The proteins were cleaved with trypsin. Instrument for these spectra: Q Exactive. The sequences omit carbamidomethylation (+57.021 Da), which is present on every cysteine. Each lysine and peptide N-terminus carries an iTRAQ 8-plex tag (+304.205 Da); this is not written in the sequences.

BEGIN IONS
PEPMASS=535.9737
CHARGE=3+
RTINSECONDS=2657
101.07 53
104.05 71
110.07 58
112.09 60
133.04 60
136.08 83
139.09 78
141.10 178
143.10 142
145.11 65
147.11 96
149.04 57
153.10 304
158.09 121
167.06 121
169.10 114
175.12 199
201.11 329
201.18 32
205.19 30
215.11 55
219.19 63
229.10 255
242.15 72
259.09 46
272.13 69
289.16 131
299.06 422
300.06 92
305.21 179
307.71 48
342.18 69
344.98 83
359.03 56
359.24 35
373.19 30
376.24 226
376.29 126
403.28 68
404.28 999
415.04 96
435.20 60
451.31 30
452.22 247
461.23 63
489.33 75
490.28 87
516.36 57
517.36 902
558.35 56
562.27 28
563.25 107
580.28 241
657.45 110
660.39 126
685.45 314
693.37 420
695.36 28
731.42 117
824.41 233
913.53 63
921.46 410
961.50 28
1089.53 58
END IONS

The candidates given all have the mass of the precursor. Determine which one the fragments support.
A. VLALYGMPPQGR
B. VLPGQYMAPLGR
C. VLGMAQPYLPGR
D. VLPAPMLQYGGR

D = VLPAPMLQYGGR. Matched fragment ions of the b and y series: 4 for A, 4 for B, 4 for C and 13 for D.

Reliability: secure
Interpreted peaks:
b1: 404.28
b2: 517.36
y6: 693.37
y8: 921.46
int(PM-CO): 201.11
b4: 685.45
int(PM): 229.10
y4: 452.22
y5: 580.28
y7: 824.41
y1: 175.12
int(PA-CO): 141.10
y3: 289.16
a1: 376.29
y1-NH3: 158.09
int(PA): 169.10
y5-NH3: 563.25
immonium Y: 136.08
int(LQ): 242.15
immonium M: 104.05
y3-NH3: 272.13
int(PML): 342.18
y8 2+: 461.23
b6: 913.53
immonium R-NH3: 112.09
y4-NH3: 435.20
y10: 1089.53
y2-NH3: 215.11
immonium Q: 101.07
int(MLQ): 373.19